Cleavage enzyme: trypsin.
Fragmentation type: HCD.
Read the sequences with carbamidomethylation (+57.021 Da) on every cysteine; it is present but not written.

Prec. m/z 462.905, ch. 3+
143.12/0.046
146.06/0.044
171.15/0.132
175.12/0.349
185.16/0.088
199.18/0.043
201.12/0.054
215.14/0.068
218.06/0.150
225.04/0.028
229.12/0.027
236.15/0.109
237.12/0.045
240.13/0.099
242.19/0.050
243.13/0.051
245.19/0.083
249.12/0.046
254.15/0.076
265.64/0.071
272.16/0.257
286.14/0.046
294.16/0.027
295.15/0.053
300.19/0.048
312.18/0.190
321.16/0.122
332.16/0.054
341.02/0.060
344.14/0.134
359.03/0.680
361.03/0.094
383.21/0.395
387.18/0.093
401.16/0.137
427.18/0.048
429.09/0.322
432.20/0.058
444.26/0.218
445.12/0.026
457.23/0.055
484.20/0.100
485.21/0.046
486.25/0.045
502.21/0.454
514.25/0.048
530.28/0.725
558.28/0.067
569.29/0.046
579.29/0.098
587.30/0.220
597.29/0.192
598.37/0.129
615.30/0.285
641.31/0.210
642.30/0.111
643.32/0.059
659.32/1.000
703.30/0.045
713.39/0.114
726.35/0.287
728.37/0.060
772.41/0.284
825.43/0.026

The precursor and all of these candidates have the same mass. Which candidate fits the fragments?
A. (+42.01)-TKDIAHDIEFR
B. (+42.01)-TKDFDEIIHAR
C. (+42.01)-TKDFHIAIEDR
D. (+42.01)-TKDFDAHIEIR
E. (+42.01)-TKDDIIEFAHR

E, peptide (+42.01)-TKDDIIEFAHR.

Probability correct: 0.99
Ion assignments: 175.12: y1, 201.12: internal-DI-CO, 215.14: internal-IE-CO, 229.12: internal-DI, 243.13: internal-IE, 254.15: b2-H2O, 265.64: y4++, 272.16: b2, 295.15: y2-NH3, 312.18: y2, 321.16: y5-H2O++, 344.14: internal-DDI, 383.21: y3, 387.18: b3, 457.23: precursor-NH3+++, 484.20: b4-H2O, 485.21: internal-EFAH, 502.21: b4, 530.28: y4, 558.28: y9++, 587.30: a5, 597.29: b5-H2O, 615.30: b5, 641.31: y5-H2O, 642.30: y5-NH3, 659.32: y5, 772.41: y6